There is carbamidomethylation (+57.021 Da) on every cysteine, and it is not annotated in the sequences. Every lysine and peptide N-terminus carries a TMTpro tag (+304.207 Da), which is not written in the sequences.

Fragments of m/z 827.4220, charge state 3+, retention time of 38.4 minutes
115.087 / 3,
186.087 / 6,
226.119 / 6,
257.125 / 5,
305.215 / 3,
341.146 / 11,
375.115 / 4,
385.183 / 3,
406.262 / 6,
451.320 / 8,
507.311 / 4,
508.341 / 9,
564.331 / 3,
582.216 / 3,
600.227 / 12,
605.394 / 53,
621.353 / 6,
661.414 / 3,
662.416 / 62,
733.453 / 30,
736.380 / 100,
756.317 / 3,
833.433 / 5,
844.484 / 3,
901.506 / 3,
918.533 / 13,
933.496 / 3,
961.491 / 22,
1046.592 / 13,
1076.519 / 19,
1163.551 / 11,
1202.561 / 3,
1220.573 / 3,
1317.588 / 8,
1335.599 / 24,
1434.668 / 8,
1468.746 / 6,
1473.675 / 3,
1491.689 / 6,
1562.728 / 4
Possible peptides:
1. TTGGDPQN[Deamidated]SGDVGAGQAGPGK	0.99
Calculated mass: 2479.2436 Da
Error: +0.2 ppm
Share of listed intensity explained: 96%
Bonds covered: 19 of 20
Order not shown by the fragments: G15-Q16
Peaks accounted for:
| m/z | ion |
|---|---|
| 451.320 | y(1) |
| 508.341 | y(2) |
| 605.394 | y(3) |
| 662.416 | y(4) |
| 733.453 | y(5) |
| 918.533 | y(7) |
| 1046.592 | y(9) |
| 406.262 | b(1) |
| 507.311 | b(2) |
| 564.331 | b(3) |
| 621.353 | b(4) |
| 736.380 | b(5) |
| 833.433 | b(6) |
| 961.491 | b(7) |
| 1076.519 | b(8) |
| 1163.551 | b(9) |
| 1220.573 | b(10) |
| 1335.599 | b(11) |
| 1434.668 | b(12) |
| 1491.689 | b(13) |
| 1562.728 | b(14) |
| 844.484 | y(6)-NH3 |
| 901.506 | y(7)-NH3 |
| 1202.561 | b(10)-H2O |
| 1317.588 | b(11)-H2O |
| 1473.675 | b(13)-H2O |
| 933.496 | a(7) |
| 186.087 | internal GQ |
| 226.119 | internal PQ |
| 257.125 | internal AGQ |
| 341.146 | internal DPQ |
| 375.115 | internal N[Deamidated]SGD |
| 600.227 | internal PQN[Deamidated]SGD |
| 305.215 | whole tag |

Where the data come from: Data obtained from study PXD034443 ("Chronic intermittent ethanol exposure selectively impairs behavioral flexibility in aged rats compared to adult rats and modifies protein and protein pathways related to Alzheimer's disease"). Organism: Rattus norvegicus. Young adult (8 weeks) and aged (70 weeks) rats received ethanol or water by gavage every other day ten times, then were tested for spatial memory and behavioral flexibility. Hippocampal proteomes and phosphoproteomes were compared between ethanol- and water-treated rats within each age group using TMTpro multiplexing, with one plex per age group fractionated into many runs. Protein digestion was performed with trypsin. Run on Q Exactive HF.